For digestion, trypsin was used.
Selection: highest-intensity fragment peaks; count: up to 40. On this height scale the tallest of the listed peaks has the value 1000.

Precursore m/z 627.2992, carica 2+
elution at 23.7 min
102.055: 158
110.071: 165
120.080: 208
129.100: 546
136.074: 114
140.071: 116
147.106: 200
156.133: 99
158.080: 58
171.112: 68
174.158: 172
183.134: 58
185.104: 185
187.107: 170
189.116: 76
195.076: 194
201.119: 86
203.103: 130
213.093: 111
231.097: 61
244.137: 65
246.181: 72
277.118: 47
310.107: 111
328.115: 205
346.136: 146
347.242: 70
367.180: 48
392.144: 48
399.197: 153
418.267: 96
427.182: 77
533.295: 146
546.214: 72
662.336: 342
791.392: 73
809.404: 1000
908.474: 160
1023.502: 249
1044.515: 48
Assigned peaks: y(2) at 246.181, y(4) at 418.267, y(5) at 533.295, y(6) at 662.336, y(7) at 809.404, y(8) at 908.474, y(9) at 1023.502, b(2) at 231.097, y(7)-H2O at 791.392, b(3)-H2O at 328.115, b(4)-H2O at 427.182, a(1) at 102.055, a(2) at 203.103, internal FE at 277.118, internal FED at 392.144, Imm-F at 120.080
Putative peptide: ETDVFEDATVK (firm, 99%)
Precursor error: +1.2 ppm; Bonds covered: 7 of 10; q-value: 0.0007; Observed mass: 1252.584 Da